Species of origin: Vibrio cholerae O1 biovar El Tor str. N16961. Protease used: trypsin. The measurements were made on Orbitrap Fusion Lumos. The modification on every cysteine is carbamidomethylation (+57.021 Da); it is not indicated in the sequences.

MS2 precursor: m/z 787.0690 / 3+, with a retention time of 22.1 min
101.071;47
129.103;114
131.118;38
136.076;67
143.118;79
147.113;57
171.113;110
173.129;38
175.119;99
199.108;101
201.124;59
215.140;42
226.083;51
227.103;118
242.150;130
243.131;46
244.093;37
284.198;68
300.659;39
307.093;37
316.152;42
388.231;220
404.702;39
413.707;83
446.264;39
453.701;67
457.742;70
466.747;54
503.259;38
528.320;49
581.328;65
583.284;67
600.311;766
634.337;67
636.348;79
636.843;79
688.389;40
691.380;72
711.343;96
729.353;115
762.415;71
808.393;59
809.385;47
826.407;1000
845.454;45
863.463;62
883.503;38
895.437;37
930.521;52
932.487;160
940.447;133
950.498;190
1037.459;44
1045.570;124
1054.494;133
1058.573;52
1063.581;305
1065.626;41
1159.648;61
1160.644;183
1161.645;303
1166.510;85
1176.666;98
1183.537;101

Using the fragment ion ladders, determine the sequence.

The neutral mass calculated from the precursor m/z 787.0690 and charge 3+ is 2358.185 Da.

Beginning at water plus a proton (19.018), read the y ions from the C-terminus:
y1 175.119: +156.101 = R
y3 388.231: +213.112 = perhaps G + R, or N + V (order unknown)
y4 503.259: +115.028 = D
y5 600.311: +97.052 = P
y6 729.353: +129.042 = E
y7 826.407: +97.054 = P
y8 940.447: +114.040 = N
y9 1054.494: +114.047 = N
y10 1183.537: +129.043 = E
Remaining mass between the last y ion and MH+: 1175.66 = a stretch of undetermined residues

b ions in order from the N-terminus, measured from a proton (1.007):
b(n) 528.320: +527.313 = a stretch of undetermined residues
b(n) 691.380: +163.060 = Y
b(n) 762.415: +71.035 = A
b(n) 863.463: +101.048 = T
b(n) 950.498: +87.035 = S
b(n) 1063.581: +113.083 = L/I
b(n) 1176.666: +113.085 = L/I

Together the steps give <gap 527.313>YATSLLENNPEPD<gap 213.112>R, with each open stretch written as its mass. Each L may be isoleucine.

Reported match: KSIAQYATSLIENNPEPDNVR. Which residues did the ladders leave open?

Gap 527.313 -> KSIAQ (527.307)
Gap 213.112 -> NV (213.111)
Total: 2358.182 Da calculated, 2358.185 Da from the precursor.

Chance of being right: 0.99
Ion assignments: y1 at 175.119, y3 at 388.231, y4 at 503.259, y5 at 600.311, y5(2+) at 300.659, y6 at 729.353, y7 at 826.407, y7(2+) at 413.707, y8 at 940.447, y9 at 1054.494, y10 at 1183.537, b5 at 528.320, b6 at 691.380, b7 at 762.415, b8 at 863.463, b9 at 950.498, b10 at 1063.581, b11 at 1176.666, y4-H2O(2+) at 243.131, y5-NH3 at 583.284, y6-H2O at 711.343, y7-H2O at 808.393, y7-NH3 at 809.385, y7-H2O(2+) at 404.702, y9-NH3 at 1037.459, y10-NH3 at 1166.510, b2-NH3 at 199.108, b8-H2O at 845.454, b9-H2O at 932.487, b9-H2O(2+) at 466.747, b10-H2O at 1045.570, b11-NH3 at 1159.648, internal-SI-CO at 173.129, internal-SI at 201.124, internal-EN-H2O at 226.083, internal-PE at 227.103, internal-EN at 244.093, immonium Q at 101.071, immonium Y at 136.076